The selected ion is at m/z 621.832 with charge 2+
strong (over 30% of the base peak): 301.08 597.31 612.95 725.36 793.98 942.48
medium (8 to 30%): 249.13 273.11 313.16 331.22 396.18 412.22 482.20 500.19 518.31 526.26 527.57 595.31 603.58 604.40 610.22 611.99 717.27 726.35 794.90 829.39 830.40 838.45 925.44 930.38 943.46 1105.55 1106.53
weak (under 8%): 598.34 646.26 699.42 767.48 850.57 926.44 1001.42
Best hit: TSEEALVTVQR(+10.01)
Posterior probability: 99%
Intensity explained: 25%
Bond coverage: 4 of 10
Taxon: Homo sapiens
Neutral mass: 1241.649 Da
What each peak is: 313.16 y2, 412.22 y3, 500.19 b5-18, 595.31 y5-17, 612.95 precursor-18^2, 725.36 y6, 726.35 y6 iso1, 925.44 y8, 926.44 y8 iso1, 930.38 b9

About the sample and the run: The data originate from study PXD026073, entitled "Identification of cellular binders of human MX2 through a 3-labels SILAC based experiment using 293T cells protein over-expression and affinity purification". Sample species: Homo sapiens. Experimental condition: strain: 293T; material: cell lysate; extract: streptavidin affinity purification. Protease used: trypsin. The instrument used was LTQ Orbitrap Velos. Fragment masses are of low resolution, good to about 0.5 m/z.